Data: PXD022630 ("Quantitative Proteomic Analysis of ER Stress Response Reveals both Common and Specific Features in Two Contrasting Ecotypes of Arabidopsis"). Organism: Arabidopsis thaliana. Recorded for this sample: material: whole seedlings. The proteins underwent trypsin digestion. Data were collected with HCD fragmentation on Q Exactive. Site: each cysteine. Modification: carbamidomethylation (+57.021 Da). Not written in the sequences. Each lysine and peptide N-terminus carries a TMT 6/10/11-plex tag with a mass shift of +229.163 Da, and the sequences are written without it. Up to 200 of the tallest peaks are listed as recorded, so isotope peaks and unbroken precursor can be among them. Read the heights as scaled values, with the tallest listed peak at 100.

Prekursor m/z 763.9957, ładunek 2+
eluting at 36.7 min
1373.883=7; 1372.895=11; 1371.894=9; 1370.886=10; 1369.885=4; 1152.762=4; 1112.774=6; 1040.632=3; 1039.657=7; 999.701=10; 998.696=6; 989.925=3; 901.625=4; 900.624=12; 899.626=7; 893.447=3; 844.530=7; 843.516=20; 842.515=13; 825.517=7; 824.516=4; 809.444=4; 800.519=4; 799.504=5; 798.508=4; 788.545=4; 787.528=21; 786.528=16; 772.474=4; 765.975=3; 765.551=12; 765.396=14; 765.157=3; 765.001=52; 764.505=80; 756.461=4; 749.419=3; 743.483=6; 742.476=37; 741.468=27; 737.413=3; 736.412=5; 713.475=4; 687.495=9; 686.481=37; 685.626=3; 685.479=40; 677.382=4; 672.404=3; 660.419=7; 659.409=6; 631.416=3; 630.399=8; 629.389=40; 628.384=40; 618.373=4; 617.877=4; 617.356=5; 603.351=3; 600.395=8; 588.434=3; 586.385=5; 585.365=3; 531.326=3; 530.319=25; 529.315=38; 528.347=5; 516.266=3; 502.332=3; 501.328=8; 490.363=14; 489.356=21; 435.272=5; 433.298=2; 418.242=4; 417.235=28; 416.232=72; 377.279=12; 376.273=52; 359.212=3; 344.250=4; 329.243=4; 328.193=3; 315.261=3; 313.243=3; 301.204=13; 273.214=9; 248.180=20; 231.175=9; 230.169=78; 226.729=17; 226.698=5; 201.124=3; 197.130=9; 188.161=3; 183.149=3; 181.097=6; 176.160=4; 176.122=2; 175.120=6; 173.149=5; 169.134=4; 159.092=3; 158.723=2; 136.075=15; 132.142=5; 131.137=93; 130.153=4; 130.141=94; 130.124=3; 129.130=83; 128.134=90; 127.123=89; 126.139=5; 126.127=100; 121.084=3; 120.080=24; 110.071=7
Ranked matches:
- ADIVITPVIK - almost certain, 99%
Modified residues: only the fixed ones; Elemental formula: C66[13C]8H129N13[15N]2O18; Theoretical neutral mass: 1525.9849 Da; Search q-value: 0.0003; Protein: Metallo-hydrolase/oxidoreductase superfamily protein (T3M22.5, Q9C535); Species: Arabidopsis thaliana
Peak identities:
126.127: reporter
127.123: reporter
128.134: reporter
129.130: reporter
130.141: reporter
131.137: reporter
132.142: reporter M+1
230.169: intact tag
231.175: intact tag M+1
273.214: a_1
301.204: b_1
376.273: y_1
377.279: y_1 M+1
416.232: b_2
417.235: b_2 M+1
418.242: b_2 M+2
489.356: y_2
490.363: y_2 M+1
501.328: a_3
502.332: a_3 M+1
529.315: b_3
530.319: b_3 M+1
531.326: b_3 M+2
588.434: y_3
600.395: a_4
628.384: b_4
685.479: y_4
713.475: a_5
741.468: b_5
786.528: y_5
824.516: b_6-H2O
842.515: b_6